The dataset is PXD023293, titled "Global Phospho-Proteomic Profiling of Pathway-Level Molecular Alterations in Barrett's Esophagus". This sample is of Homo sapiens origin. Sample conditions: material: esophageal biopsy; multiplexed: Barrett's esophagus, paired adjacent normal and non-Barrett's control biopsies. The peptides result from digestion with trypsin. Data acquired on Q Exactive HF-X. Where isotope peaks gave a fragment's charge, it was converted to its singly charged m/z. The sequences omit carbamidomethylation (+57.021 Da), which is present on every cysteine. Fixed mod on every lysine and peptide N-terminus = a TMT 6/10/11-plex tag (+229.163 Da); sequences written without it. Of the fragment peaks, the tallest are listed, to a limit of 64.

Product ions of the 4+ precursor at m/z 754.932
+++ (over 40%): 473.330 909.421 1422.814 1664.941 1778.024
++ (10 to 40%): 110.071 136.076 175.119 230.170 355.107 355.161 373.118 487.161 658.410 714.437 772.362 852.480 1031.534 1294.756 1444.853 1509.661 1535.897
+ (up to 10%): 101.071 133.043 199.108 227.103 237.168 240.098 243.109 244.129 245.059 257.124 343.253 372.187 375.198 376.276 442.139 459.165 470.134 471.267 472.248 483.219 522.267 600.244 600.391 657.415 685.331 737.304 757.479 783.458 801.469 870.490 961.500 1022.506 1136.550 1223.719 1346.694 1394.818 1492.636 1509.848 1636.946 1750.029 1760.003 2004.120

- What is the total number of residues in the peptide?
  Its length is 20 residues.

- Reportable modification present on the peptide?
  Negative.

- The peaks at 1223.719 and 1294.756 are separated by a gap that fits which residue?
  Here the gap is 71.037, a match for alanine (A) with its residue mass of 71.037.

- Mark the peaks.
  376.28,y1+
473.33,y2+
237.17,y2++
658.41,y4+
757.48,y5+
1223.72,b6+
1294.76,b7+
1422.81,b8+
1535.90,b9+
1664.94,b10+
1778.02,b11+
2004.12,b13+
1760.00,b11-H2O+
1394.82,a8+
1636.95,a10+
1750.03,a11+
199.11,internal PE-CO
227.10,internal PE
257.12,internal QQ
355.16,internal PEQ
483.22,internal PEQQ
600.39,internal LEK
101.07,immonium Q
110.07,immonium H
230.17,intact tag

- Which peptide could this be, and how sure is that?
  HLEKQEAQLELPEQQVGQPK (confident, 99%)

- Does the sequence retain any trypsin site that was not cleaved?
  1 (after K4).

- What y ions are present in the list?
  y1, y2, y4 and y5.

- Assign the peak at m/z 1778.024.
  Assignment for m/z 1778.024: b11+, i.e. the first 11 residues (HLEKQEAQLEL), charge 1+.

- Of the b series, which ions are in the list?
  b6, b7, b8, b9, b10, b11 and b13.